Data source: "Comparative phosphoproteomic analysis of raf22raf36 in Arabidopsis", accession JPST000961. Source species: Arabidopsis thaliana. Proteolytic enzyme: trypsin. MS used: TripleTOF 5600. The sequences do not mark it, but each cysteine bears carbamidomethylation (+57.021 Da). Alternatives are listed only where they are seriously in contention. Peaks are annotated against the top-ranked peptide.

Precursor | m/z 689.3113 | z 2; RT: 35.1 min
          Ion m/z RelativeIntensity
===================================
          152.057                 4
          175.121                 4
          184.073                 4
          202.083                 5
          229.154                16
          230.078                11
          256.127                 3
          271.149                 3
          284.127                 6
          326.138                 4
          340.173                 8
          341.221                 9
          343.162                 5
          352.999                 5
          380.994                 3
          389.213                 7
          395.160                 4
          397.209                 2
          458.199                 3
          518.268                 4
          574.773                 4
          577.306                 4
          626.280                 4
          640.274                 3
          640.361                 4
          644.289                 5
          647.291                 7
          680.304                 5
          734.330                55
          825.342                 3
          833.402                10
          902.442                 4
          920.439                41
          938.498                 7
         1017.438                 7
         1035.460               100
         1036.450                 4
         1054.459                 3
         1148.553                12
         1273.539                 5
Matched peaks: 175.121 -> y1, 389.213 -> y3, 647.291 -> y5, 734.330 -> y6, 833.402 -> y7, 920.439 -> y8, 1035.460 -> y9, 1148.553 -> y10, 574.773 -> y10++, 230.078 -> b2, 343.162 -> b3, 644.289 -> b6, 1017.438 -> y9-H2O, 326.138 -> b3-NH3, 626.280 -> b6-H2O, 202.083 -> a2, 680.304 -> p-H2O++
Best candidate: NDIDSVSEEVDR
Confidence: 99%
Mods: none
Theoretical neutral mass: 1376.6056 Da
Error: +1.8 ppm
Share of listed intensity explained: 72%
Backbone bonds with an ion: 8 of 11
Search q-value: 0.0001
Order taken from the database: N1-D2, V10-D11